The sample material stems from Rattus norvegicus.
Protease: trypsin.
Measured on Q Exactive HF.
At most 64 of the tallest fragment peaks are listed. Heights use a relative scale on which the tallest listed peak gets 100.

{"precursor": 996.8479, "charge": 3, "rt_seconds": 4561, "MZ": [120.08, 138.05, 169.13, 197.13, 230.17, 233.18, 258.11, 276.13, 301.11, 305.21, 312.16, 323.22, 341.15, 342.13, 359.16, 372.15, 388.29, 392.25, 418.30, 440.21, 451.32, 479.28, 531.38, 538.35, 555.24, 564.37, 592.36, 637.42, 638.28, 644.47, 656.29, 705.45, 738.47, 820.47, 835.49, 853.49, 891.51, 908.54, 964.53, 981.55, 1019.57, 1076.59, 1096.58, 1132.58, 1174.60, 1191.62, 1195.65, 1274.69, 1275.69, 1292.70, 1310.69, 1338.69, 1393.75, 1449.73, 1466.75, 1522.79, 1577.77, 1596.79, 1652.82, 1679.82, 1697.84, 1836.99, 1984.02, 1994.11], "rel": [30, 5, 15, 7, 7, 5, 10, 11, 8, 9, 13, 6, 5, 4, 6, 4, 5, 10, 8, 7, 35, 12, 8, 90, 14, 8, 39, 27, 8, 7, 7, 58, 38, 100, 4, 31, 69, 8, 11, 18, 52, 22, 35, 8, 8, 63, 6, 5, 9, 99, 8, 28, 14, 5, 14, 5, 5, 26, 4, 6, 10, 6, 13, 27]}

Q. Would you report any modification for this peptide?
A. Yes - a TMTpro tag on the N-terminus and a TMTpro tag on K22.

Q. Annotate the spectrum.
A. 820.47 (b5), 1292.70 (y9), 538.35 (y2), 891.51 (b6), 1191.62 (b9), 705.45 (b4), 1019.57 (b7), 592.36 (b3), 738.47 (y4), 1096.58 (y7), 451.32 (y1), 853.49 (y5), 120.08 (imm(F)), 1338.69 (b10), 637.42 (y3), 1076.59 (b8), 981.55 (y6), 169.13 (PV-28 internal), 1393.75 (y10), 1466.75 (b11), 555.24 (PVDQD internal), 312.16 (PVD internal), 479.28 (b2), 276.13 (FQ internal), 964.53 (y6-17), 392.25 (b1), 258.11 (QE internal), 305.21 (cleaved tag), 1174.60 (b9-17), 1310.69 (a10), 301.11 (QGD internal), 564.37 (a3), 440.21 (PVDQ internal), 197.13 (PV internal), 656.29 (PVDQDT internal), 359.16 (QET internal), 1195.65 (y8), 1274.69 (y9-18), 1522.79 (y11), 1577.77 (b12-18), 341.15 (QET-18 internal), 372.15 (DAQG internal), 835.49 (y5-18)

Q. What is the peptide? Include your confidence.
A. [TMTpro]-SSLLDAQGDFQETPVDQDTVSK[TMTpro]
How sure: 0.99